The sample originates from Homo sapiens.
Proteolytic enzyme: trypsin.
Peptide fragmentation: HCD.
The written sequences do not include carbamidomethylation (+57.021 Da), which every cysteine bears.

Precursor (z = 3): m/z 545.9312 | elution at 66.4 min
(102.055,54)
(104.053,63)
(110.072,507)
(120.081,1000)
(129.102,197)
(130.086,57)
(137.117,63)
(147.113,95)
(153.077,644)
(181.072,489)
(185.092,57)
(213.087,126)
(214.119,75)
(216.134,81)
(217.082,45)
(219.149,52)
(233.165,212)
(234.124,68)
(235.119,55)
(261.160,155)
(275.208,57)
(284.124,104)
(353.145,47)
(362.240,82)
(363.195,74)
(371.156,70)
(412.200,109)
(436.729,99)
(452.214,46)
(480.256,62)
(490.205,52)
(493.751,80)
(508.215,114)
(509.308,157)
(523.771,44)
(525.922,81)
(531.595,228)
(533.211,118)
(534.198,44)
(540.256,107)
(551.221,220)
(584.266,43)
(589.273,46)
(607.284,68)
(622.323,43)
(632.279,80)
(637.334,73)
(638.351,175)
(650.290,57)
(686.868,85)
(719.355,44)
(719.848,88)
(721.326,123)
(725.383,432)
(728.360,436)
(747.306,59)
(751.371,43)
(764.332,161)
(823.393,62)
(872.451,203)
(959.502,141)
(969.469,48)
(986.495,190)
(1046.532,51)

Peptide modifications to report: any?
Yes, it carries carbamylation on the N-terminus.

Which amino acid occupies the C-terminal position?
It is lysine (K).

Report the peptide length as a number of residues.
14 residues in total.

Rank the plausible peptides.
  [+43.0058]-HPDASVNFSEFSKK - confident

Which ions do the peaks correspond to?
imm. F (120.081); a1 (153.077); imm. H (110.072); b1 (181.072); y13^2 (728.360); y6 (725.383); b5 (551.221); y7 (872.451); y1-H2O (129.102); y8 (986.495); y5 (638.351); b7 (764.332); y4 (509.308); internal PD (213.087); b5-H2O (533.211); parent-NH3^3 (540.256); internal PDA (284.124); y7^2 (436.729); y1 (147.113); y13-NH3^2 (719.848); y3 (362.240); internal SK (216.134); y8^2 (493.751); b6-H2O (632.279); internal VN (214.119); y6^2 (363.195); internal PDAS (371.156); b7-NH3 (747.306); y1-NH3 (130.086); y2 (275.208); internal PD-CO (185.092); b6 (650.290); imm. E (102.055); y8-NH3 (969.469); internal SE (217.082); y13-H2O^2 (719.355); internal PDASVN (584.266); y11^2 (622.323)

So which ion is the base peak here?
The m/z 120.081 peak is imm. F, meaning the immonium ion of phenylalanine.

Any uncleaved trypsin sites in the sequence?
Number missed: 1, directly after K13.

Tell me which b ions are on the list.
b1, b5, b6 and b7.